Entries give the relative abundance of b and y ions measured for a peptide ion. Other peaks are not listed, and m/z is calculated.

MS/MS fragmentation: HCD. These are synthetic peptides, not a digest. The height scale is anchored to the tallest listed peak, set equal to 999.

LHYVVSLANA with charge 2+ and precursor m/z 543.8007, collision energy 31
204.098	999	y2
251.150	420	b2
275.135	170	y3
350.195	80	b6++
388.219	20	y4
406.737	130	b7++
414.214	539	b3
442.255	100	b8++
475.251	30	y5
487.259	20	y9++
499.277	100	b9++
513.282	519	b4
612.350	609	b5
699.382	859	b6
812.466	529	b7
883.504	669	b8
973.510	30	y9
997.547	20	b9

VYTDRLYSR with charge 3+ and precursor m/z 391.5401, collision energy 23
175.119	10	y1
263.139	40	b2
347.703	40	y5++
405.217	20	y6++
455.741	999	y7++
456.235	430	b7++
537.272	989	y8++

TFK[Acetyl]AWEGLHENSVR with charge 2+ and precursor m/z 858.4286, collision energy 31
175.119	200	y1
249.123	80	b2
361.219	60	y3
419.229	599	b3
475.262	200	y4
490.266	300	b4
604.305	210	y5
613.799	150	y10++
649.318	190	y11++
676.345	70	b5
734.371	460	y12++
741.364	470	y6
854.448	70	y7
911.469	999	y8
1040.512	739	y9
1226.591	989	y10
1297.628	919	y11
1467.734	180	y12

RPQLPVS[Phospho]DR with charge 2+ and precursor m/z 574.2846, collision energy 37
175.119	999	y1
248.156	10	b4++
254.161	90	b2
290.146	110	y2
296.682	10	b5++
382.220	80	b3
495.304	360	b4
592.357	30	b5
691.425	80	b6

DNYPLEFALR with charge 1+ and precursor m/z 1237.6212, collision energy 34
175.119	430	y1
230.077	130	b2
288.203	60	y2
359.240	40	y3
393.140	110	b3
490.193	50	b4
506.309	370	y4
603.277	20	b5
635.351	40	y5
732.320	70	b6
845.488	140	y7
879.388	50	b7
950.425	50	b8
1008.551	60	y8
1122.594	999	y9

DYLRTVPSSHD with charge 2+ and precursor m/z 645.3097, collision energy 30
271.104	689	y2
279.098	70	b2
358.136	210	y3
374.703	20	b6++
392.182	20	b3
423.229	20	b7++
445.168	80	y4
506.265	40	y9++
542.221	609	y5
548.283	90	b4
578.791	300	b10++
587.796	739	y10++
641.289	50	y6
649.330	100	b5
742.337	60	y7
748.399	649	b6
845.452	50	b7
898.438	40	y8
932.484	270	b8
1011.522	30	y9
1019.516	999	b9

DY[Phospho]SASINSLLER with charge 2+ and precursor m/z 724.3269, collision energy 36
175.119	390	y1
304.162	150	y2
359.064	849	b2
417.246	220	y3
446.096	380	b3
517.133	60	b4
530.330	130	y4
604.165	30	b5
617.362	280	y5
731.405	859	y6
844.489	440	y7
931.521	999	y8
1002.558	450	y9
1089.590	719	y10

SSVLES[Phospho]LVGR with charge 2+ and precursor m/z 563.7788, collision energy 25
175.071	160	b2
175.119	90	y1
232.140	460	y2
274.140	450	b3
331.209	200	y3
387.224	220	b4
427.213	260	y7++
444.293	60	y4
476.747	390	y8++
516.266	70	b5
520.263	50	y9++
611.291	360	y5
740.334	490	y6
853.418	999	y7
952.486	220	y8

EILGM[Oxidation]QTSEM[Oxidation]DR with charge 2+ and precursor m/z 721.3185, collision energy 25
175.119	50	y1
243.134	340	b2
290.146	50	y2
356.218	70	b3
413.239	30	b4
437.181	60	y3
441.685	20	y7++
515.202	140	y8++
543.713	210	y9++
560.275	50	b5
566.224	80	y4
600.255	999	y10++
653.256	280	y5
656.797	50	y11++
688.333	30	b6
754.304	330	y6
789.381	20	b7
882.362	360	y7
1029.398	110	y8
1086.419	519	y9
1199.503	180	y10

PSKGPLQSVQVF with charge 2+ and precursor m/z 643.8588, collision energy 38
166.086	999	y1
185.092	150	b2
265.155	460	y2
290.676	20	b6++
313.187	350	b3
354.706	110	b7++
370.208	140	b4
393.213	60	y3
398.222	290	b8++
447.756	180	b9++
467.261	40	b5
511.785	200	b10++
561.319	30	b11++
580.345	280	b6
595.332	20	y11++
708.404	470	b7
795.436	270	b8
820.456	20	y7
894.504	390	b9
1022.563	350	b10
1102.625	10	y10
1121.631	30	b11
1189.658	30	y11

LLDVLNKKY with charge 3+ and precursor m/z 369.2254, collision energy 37
182.081	292	y1
227.175	146	b2
310.176	999	y2
333.203	134	y5++
342.202	219	b3
382.737	85	y6++
438.271	548	y3
440.250	49	y7++
552.314	426	y4
665.398	426	y5
764.466	97	y6
879.493	146	y7

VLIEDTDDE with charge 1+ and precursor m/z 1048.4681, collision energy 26
213.160	300	b2
263.087	70	y2
326.244	330	b3
378.114	70	y3
455.286	500	b4
479.162	170	y4
570.313	639	b5
594.189	430	y5
671.361	549	b6
723.232	919	y6
786.388	869	b7
836.316	729	y7
901.415	999	b8
949.400	80	y8

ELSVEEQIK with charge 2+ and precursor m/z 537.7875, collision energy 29
147.113	100	y1
243.134	150	b2
260.197	60	y2
330.166	30	b3
373.208	50	y6++
388.255	60	y3
416.724	40	y7++
517.298	250	y4
646.341	999	y5
745.409	270	y6
832.441	879	y7
945.525	30	y8